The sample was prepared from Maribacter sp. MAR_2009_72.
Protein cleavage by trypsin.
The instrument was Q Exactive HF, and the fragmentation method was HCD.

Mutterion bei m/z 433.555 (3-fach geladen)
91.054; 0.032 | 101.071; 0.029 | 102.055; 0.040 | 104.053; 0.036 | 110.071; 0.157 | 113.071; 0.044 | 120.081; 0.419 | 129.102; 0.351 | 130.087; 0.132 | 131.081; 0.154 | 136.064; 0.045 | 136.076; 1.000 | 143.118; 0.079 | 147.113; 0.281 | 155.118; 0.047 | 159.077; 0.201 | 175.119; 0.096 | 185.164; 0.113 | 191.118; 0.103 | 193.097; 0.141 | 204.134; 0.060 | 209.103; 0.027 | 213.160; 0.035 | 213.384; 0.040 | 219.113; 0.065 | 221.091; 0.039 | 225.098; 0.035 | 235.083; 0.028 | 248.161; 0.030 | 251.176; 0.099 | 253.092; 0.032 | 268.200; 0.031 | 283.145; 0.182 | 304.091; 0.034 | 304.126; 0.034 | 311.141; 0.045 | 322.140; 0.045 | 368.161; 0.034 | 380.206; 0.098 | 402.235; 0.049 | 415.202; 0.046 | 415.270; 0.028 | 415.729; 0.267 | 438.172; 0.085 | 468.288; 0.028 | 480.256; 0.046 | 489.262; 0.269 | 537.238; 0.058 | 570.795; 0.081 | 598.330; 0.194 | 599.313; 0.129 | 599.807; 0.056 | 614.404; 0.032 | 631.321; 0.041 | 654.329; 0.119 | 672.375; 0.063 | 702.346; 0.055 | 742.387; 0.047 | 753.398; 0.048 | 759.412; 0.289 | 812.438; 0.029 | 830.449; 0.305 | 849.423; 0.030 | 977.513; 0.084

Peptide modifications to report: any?
No, there is none to report.

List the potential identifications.
TGYFASNRPTGK
Confidence: high, 99%

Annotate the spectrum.
120.081  imm F
129.102  y1-H2O
130.087  y1-NH3
131.081  a2
136.076  imm Y
147.113  y1
159.077  b2
191.118  FA-CO internal
193.097  GY-CO internal
204.134  y2
219.113  FA internal
221.091  GY internal
283.145  YF-CO internal
304.126  b3-H2O
311.141  YF internal
322.140  b3
368.161  GYF internal
380.206  y7 2+
402.235  y4
415.729  y8 2+
480.256  y9-H2O 2+
489.262  y9 2+
570.795  y10 2+
672.375  y6
742.387  y7-NH3
759.412  y7
812.438  y8-H2O
830.449  y8
977.513  y9

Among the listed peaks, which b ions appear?
b2 and b3.

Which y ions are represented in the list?
y1, y2, y4, y6, y7, y8, y9 and y10.